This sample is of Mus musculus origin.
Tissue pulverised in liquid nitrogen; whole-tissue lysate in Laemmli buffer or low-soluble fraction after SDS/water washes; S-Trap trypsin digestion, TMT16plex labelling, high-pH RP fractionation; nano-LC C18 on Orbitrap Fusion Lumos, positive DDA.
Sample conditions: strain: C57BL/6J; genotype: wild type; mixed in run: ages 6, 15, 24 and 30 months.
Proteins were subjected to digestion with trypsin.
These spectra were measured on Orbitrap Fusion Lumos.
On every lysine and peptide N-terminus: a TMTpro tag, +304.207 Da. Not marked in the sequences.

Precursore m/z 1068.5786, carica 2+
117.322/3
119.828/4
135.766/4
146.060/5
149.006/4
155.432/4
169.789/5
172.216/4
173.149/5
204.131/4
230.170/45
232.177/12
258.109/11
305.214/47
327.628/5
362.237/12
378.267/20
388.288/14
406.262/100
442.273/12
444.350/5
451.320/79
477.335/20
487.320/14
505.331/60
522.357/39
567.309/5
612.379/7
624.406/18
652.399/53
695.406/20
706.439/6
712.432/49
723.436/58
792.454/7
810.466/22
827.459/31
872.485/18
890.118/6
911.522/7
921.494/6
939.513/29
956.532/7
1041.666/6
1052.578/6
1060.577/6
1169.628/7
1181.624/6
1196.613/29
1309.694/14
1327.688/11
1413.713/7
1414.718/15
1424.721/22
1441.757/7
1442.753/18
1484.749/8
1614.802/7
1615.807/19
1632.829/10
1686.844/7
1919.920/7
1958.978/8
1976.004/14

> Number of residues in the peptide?
Number of residues: 13.

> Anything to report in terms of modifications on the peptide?
Yes, it carries oxidation to kynurenine on W11.

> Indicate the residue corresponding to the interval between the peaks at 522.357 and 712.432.
Spacing 190.075 -> tryptophan (W) with oxidation to kynurenine, residue mass 190.074.

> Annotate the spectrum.
451.320: y1
522.357: y2
712.432: y3
827.459: y4
1413.713: y9
1484.749: y10
406.262: b1
505.331: b2
652.399: b3
723.436: b4
810.466: b5
939.513: b6
1196.613: b8
1309.694: b9
1424.721: b10
1614.802: b11
695.406: y3-NH3
487.320: b2-H2O
792.454: b5-H2O
921.494: b6-H2O
378.267: a1
477.335: a2
624.406: a3
911.522: a6
258.109: int EQ
305.214: whole tag

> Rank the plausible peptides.
- TVFASEQELDW(kyn)AK (prob. 90%)

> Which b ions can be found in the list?
b1, b2, b3, b4, b5, b6, b8, b9, b10 and b11.

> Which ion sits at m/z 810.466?
m/z 810.466 is due to b5, that is, the first 5 residues (TVFAS), charge 1+.